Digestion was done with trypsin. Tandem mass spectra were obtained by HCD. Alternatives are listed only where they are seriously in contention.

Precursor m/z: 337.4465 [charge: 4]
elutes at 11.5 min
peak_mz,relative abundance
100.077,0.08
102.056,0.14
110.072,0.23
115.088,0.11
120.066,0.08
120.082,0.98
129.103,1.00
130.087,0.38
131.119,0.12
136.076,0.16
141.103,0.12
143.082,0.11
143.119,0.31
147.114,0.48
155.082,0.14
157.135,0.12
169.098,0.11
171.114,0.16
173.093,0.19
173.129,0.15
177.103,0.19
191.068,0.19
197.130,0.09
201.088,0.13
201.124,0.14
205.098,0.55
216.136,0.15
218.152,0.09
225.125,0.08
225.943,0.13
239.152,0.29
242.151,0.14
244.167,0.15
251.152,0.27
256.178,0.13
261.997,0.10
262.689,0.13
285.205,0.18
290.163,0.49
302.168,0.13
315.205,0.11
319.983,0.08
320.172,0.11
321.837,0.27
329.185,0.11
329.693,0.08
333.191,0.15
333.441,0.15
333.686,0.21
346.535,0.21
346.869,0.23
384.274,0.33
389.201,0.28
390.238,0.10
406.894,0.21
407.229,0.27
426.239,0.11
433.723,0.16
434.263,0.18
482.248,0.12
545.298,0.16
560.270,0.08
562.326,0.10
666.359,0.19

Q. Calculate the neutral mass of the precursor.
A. The value is 1345.757 Da, the product of (m/z − 1.00728) and 4.

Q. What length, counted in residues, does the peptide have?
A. 11 residues long.

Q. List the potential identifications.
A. VRKPAEAERYK
Assignment confidence: 99%

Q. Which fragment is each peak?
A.
m/z 102.056: E immonium
m/z 120.082: b2-NH3++
m/z 129.103: y1-H2O
m/z 130.087: y1-NH3
m/z 136.076: Y immonium
m/z 147.114: y1
m/z 239.152: b2-NH3
m/z 256.178: b2
m/z 321.837: y8+++
m/z 333.191: p-NH3++++
m/z 333.441: p-NH3++++ 13C
m/z 333.686: y5++
m/z 346.535: b9+++
m/z 346.869: b9+++ 13C
m/z 384.274: b3
m/z 389.201: y6-H2O++
m/z 426.239: KPAE internal
m/z 433.723: y7++
m/z 482.248: y8++
m/z 666.359: y5

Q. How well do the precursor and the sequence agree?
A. Against the calculated m/z of 337.4439, the error is +7.6 ppm.

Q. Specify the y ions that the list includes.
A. y1, y5, y7 and y8.

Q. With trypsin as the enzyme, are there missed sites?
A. 2 left uncut: after R2 and R9.

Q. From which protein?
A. Flotillin-1 (FLOT1, O75955), residues 283 to 293.